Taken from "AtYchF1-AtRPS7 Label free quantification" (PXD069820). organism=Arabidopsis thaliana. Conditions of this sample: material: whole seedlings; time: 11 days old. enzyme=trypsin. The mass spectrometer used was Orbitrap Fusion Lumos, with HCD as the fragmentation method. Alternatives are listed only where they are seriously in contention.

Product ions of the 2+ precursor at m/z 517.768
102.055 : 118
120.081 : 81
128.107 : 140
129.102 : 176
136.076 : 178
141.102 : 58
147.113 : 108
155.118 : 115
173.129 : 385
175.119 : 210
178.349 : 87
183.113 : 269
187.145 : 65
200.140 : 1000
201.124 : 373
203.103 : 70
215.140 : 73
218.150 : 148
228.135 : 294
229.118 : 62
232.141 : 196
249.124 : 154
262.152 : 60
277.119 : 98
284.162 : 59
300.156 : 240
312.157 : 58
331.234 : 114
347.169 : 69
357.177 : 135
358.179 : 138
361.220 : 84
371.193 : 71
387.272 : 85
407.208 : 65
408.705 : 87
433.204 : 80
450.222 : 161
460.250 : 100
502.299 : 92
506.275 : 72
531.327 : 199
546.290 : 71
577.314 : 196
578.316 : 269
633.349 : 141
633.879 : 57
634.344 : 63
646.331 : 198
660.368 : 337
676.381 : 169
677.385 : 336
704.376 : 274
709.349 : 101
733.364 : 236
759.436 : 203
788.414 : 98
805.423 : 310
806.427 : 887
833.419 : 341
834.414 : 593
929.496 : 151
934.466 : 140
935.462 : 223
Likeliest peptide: VTTSWLDGR (0.99)
Chemical formula: C45H71N13O15
Calculated monoisotopic mass: 1033.5193 Da
Intensity explained: 27%
Bonds covered: 8 of 8
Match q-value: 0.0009
Neutral mass: 1033.521 Da
Cleavage: one end was not made by the enzyme
Ions assigned: 175.119 -> y1, 232.141 -> y2, 347.169 -> y3, 460.250 -> y4, 646.331 -> y5, 733.364 -> y6, 834.414 -> y7, 935.462 -> y8, 201.124 -> b2, 358.179 -> y6-18(2+), 408.705 -> y7-18(2+), 183.113 -> b2-18, 284.162 -> b3-18, 371.193 -> b4-18, 173.129 -> a2